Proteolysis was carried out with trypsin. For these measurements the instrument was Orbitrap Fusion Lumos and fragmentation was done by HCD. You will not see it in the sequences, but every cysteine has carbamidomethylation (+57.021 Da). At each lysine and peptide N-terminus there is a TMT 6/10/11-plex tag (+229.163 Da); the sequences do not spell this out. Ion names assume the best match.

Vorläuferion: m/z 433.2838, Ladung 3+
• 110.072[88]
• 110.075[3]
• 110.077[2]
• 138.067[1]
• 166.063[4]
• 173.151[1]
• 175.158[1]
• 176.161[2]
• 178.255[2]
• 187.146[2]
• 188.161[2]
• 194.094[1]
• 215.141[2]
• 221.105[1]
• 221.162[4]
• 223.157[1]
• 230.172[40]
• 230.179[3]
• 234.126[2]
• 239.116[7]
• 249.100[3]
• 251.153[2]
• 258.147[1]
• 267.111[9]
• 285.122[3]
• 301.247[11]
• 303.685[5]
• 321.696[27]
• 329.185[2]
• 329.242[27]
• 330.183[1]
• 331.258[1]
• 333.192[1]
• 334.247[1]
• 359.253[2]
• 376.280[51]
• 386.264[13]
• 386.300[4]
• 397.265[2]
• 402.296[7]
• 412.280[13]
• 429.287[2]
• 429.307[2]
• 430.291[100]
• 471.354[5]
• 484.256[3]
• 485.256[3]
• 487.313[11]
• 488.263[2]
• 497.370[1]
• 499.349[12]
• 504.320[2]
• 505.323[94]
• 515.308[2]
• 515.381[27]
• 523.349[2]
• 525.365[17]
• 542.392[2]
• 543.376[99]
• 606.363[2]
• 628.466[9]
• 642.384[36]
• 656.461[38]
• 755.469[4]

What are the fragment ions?
y1: 376.280
y2: 505.323
y3: 642.384
y3++: 321.696
y4: 755.469
b1: 329.242
b2: 430.291
b3: 543.376
b4: 656.461
b5++: 397.265
y1-NH3: 359.253
y2-H2O: 487.313
b2-H2O: 412.280
b3-H2O: 525.365
a1: 301.247
a2: 402.296
a3: 515.381
a4: 628.466
int TL-CO: 187.146
int TL: 215.141
int IH-CO: 223.157
int HE-CO: 239.116
int HE-H2O: 249.100
int IH: 251.153
int HE: 267.111
H immonium: 110.072
whole tag: 230.172

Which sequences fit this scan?
VTLIHEK
ID confidence: confident, 99%

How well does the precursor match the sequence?
Referenced to the computed m/z of 433.2796, the error is +9.6 ppm.

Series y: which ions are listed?
y1, y2, y3 and y4.

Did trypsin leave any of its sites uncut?
Missed cleavages: none.